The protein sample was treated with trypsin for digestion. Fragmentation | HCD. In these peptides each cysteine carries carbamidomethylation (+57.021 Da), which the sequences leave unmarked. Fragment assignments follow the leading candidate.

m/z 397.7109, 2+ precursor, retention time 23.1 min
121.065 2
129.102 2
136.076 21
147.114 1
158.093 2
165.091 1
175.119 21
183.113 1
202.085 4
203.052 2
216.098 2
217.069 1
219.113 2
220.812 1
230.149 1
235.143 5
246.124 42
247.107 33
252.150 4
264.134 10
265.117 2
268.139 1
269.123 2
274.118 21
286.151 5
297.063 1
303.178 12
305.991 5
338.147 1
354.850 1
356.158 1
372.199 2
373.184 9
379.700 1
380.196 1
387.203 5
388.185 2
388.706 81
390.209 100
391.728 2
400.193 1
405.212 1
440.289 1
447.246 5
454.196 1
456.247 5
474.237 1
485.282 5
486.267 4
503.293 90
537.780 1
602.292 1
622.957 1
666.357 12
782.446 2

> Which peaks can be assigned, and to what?
y3 = 390.209, y4 = 503.293, precursor-H2O²⁺ = 388.706, imm. Y = 136.076, b2-H2O = 274.118, y1 = 175.119, y2 = 303.178, y5 = 666.357, a2 = 264.134, y3-NH3 = 373.184, y2-NH3 = 286.151, y4-H2O = 485.282, b3-H2O = 387.203, y4-NH3 = 486.267, y4²⁺ = 252.150, int. SQ = 216.098, y1-NH3 = 158.093, y3-H2O = 372.199, b3-NH3 = 388.185, b4-H2O = 474.237, b5-H2O = 602.292, b3 = 405.212

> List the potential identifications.
QYLSQR [99%]